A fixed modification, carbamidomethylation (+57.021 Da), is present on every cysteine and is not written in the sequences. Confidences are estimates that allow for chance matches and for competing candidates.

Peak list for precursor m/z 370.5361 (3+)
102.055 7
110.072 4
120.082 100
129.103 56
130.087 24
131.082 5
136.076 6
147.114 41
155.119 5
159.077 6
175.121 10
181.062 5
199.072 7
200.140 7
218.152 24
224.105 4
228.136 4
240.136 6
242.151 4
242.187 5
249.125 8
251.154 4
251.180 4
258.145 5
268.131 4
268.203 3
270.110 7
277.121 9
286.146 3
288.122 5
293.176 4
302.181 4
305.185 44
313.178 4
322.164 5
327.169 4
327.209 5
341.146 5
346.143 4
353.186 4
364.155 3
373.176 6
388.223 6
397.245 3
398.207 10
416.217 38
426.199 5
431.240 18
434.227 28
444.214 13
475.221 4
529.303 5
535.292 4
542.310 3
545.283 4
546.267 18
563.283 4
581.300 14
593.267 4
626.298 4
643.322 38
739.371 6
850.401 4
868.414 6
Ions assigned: 102.06 is E immonium, 120.08 is F immonium, 129.10 is y1-H2O, 130.09 is y1-NH3, 131.08 is internal-SA-CO, 147.11 is y1, 159.08 is internal-SA, 200.14 is y2-H2O, 218.15 is y2, 240.14 is internal-KE-H2O, 242.19 is b2, 249.13 is internal-FE-CO, 258.15 is internal-KE, 270.11 is internal-ESA-H2O, 277.12 is internal-FE, 288.12 is internal-ESA, 305.19 is y3, 346.14 is internal-FES-H2O, 364.16 is internal-FES, 416.22 is y4-H2O, 426.20 is y8-NH3^2, 434.23 is y4, 529.30 is b5, 563.28 is y5-H2O, 581.30 is y5, 739.37 is y7, 850.40 is y8-H2O, 868.41 is y8
Candidate: IKESAFESAK, almost certain, 99%
Modified residues: none; Mass error: +9.0 ppm; Matched intensity: 67%; Neutral mass: 1108.586 Da; Order not shown by the fragments: I1-K2, S4-A5

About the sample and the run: The peptides result from digestion with trypsin. Acquisition: HCD on Orbitrap Fusion Lumos.